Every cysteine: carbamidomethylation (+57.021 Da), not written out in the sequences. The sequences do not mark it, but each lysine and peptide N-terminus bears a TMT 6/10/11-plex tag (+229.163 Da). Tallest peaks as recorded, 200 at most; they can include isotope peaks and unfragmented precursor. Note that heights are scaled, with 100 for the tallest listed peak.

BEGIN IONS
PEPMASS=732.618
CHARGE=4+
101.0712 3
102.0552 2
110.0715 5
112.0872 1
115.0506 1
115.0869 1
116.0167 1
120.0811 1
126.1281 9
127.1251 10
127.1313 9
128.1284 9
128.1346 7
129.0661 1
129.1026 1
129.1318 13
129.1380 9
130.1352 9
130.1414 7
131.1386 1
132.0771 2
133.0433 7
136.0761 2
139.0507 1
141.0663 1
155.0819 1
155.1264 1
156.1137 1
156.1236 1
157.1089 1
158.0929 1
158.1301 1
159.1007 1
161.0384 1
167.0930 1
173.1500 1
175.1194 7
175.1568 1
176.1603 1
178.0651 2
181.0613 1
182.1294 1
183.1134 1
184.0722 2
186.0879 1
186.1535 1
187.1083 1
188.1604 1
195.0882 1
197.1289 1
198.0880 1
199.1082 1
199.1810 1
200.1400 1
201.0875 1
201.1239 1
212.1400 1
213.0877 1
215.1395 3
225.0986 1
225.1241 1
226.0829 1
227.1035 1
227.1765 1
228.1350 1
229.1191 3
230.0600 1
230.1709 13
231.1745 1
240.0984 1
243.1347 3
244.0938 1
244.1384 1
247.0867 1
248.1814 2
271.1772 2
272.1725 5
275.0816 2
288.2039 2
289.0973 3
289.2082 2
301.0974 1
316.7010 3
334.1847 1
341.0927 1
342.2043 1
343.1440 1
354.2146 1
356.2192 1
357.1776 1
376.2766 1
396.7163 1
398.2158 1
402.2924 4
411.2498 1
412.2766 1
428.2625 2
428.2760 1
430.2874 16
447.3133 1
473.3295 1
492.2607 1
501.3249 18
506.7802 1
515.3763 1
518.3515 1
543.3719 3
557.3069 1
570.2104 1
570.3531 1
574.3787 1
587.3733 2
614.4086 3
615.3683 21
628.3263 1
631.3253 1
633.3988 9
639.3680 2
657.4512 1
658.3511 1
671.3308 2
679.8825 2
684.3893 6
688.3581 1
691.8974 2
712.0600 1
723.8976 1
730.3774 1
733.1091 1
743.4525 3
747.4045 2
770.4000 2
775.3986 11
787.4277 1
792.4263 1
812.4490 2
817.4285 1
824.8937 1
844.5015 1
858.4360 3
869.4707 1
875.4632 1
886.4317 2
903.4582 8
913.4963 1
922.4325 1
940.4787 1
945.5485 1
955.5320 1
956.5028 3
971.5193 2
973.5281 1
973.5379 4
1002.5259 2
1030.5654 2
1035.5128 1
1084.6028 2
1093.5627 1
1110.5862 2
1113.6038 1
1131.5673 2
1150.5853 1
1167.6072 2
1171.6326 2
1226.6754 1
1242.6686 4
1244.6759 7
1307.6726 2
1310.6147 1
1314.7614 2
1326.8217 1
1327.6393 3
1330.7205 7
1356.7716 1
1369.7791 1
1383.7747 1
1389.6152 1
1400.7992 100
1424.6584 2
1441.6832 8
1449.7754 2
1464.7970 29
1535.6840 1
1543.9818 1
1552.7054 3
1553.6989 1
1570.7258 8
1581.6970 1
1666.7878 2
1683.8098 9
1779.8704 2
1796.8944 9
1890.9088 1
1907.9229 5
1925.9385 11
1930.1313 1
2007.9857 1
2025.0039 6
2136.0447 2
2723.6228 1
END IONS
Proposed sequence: SIANCQVELLENCGHSVVMERPR [0.99]
Modified residues: only the fixed ones; Formula: C118[13C]4H204N37[15N]O39S3; Theoretical neutral mass: 2926.4415 Da; Backbone bonds with an ion: 19 of 22; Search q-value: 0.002; Source protein: Monoacylglycerol lipase ABHD6 (ABHD6, Q9BV23); Residues: 292-314; Order not fixed by the main ion series: S1-I2, S16-V17, M19-E20
Interpreted peaks:
175.1194 y1
272.1725 y2
428.2760 y3
688.3581 y5
787.4277 y6
973.5281 y8
1110.5862 y9
1167.6072 y10
1327.6393 y11
1441.6832 y12
1570.7258 y13
1683.8098 y14
1796.8944 y15
1925.9385 y16
2025.0039 y17
430.2874 b2
501.3249 b3
615.3683 b4
775.3986 b5
903.4582 b6
1002.5259 b7
1131.5673 b8
157.1089 y1-H2O
158.0929 y1-NH3
411.2498 y3-NH3
671.3308 y5-NH3
770.4000 y6-NH3
869.4707 y7-NH3
956.5028 y8-NH3
1093.5627 y9-NH3
1150.5853 y10-NH3
1310.6147 y11-NH3
1424.6584 y12-NH3
1552.7054 y13-H2O
1666.7878 y14-NH3
1779.8704 y15-NH3
1907.9229 y16-H2O
2007.9857 y17-NH3
2136.0447 y18-NH3
412.2766 b2-H2O
886.4317 b6-NH3
289.2082 a1
402.2924 a2
473.3295 a3
587.3733 a4
747.4045 a5
875.4632 a6
167.0930 GH-CO internal
186.0879 AN internal
187.1083 SV internal
195.0882 GH internal
199.1810 LL-CO internal
200.1400 QV-CO internal
201.1239 VE-CO internal
215.1395 EL-CO internal
225.0986 HS internal
225.1241 EL-H2O internal
226.0829 EN-H2O internal
227.1765 LL internal
228.1350 QV internal
229.1191 VE internal
243.1347 EL internal
244.0938 EN internal
247.0867 NC-CO internal
275.0816 NC internal
289.0973 CQ internal
342.2043 VEL internal
356.2192 ELL internal
357.1776 QVE internal
101.0712 immonium Q
102.0552 immonium E
110.0715 immonium H
112.0872 immonium R-NH3
133.0433 immonium C(cam)
230.1709 cleaved tag
126.1281 tag reporter
127.1251 tag reporter
127.1313 tag reporter
128.1284 tag reporter
128.1346 tag reporter
129.1318 tag reporter
129.1380 tag reporter
130.1352 tag reporter
130.1414 tag reporter
131.1386 tag reporter
231.1745 cleaved tag M+1
244.1384 EL internal M+1
1553.6989 y13-H2O M+1

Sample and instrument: The sample analysed here came from Homo sapiens. Recorded for this sample: strain: iPSC line with NKX2-1 GFP and SFTPC tdTomato reporters; material: iPSC-derived alveolar epithelial type 2 cells; genotype: doxycycline-inducible KRAS G12D in AAVS1; extract: whole proteome; tmt mix: doxycycline vs vehicle. Cleavage enzyme: trypsin. Analysis was carried out on Q Exactive HF-X. Where isotope peaks gave a fragment's charge, it was converted to its singly charged m/z.